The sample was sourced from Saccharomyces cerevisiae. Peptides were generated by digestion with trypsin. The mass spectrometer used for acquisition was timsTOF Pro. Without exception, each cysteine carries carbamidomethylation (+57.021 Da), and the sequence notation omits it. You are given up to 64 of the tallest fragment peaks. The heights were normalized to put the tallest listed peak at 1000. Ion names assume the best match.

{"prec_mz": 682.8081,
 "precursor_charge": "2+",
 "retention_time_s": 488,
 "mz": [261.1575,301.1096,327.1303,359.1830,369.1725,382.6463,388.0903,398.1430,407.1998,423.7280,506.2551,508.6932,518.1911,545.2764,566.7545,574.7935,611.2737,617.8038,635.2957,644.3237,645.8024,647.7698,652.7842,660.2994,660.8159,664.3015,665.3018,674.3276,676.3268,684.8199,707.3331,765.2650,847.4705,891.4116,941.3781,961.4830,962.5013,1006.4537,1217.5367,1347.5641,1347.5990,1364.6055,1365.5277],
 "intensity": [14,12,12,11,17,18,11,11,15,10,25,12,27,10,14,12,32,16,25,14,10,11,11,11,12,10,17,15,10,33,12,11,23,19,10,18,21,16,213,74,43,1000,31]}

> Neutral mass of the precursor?
(m/z − 1.00728) × 2 = 1363.602 Da.

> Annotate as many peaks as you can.
y2 +NK 261.1575, y5 +SAS 506.2551, y6 +E 635.2957, y9 +ANA 891.4116, y10 +D 1006.4537, y12 +PN 1217.5367, p 1364.6055

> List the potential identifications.
1. FPNDANAESASNK [99%]

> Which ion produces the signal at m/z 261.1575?
m/z 261.1575: y2, the last 2 residues (NK), charge 1+.

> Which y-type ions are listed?
y2, y5, y6, y9, y10 and y12.

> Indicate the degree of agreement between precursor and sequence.
With a calculated m/z of 682.8075, the error comes to +0.9 ppm.

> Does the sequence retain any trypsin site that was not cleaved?
Count: 0.